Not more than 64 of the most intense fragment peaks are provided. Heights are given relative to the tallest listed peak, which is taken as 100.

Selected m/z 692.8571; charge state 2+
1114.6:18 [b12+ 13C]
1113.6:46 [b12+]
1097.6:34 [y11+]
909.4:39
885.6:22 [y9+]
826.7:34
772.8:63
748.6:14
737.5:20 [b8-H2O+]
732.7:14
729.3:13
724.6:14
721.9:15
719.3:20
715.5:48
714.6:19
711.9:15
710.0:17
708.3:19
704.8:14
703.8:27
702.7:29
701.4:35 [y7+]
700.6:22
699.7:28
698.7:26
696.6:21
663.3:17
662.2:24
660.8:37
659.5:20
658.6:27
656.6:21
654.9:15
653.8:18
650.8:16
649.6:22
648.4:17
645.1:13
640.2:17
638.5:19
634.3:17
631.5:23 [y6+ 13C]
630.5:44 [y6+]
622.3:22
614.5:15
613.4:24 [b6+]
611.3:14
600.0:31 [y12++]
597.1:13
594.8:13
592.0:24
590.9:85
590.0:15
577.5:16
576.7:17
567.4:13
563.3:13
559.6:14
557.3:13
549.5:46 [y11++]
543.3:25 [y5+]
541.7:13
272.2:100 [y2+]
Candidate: VSTPDLAASGVDPR [near certain]
Modifications: none | Monoisotopic mass: 1383.6994 Da | Precursor mass error: +0.2 ppm | Share of listed intensity explained: 30% | Backbone bonds with an ion: 8 of 13 | Measured neutral mass: 1383.700 Da | Stretches of unproven order: V1-S2, P4-D5, G10-D12, P13-R14

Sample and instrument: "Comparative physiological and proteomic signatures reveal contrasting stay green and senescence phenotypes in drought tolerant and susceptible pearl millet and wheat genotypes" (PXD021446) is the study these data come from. Organisms in this study: Triticum aestivum and [Pennisetum] glaucum subsp. monodii. The protease used was trypsin. Recorded with CID fragmentation (instrument: LTQ Orbitrap Elite). Fragment masses are of low resolution, good to about 0.5 m/z.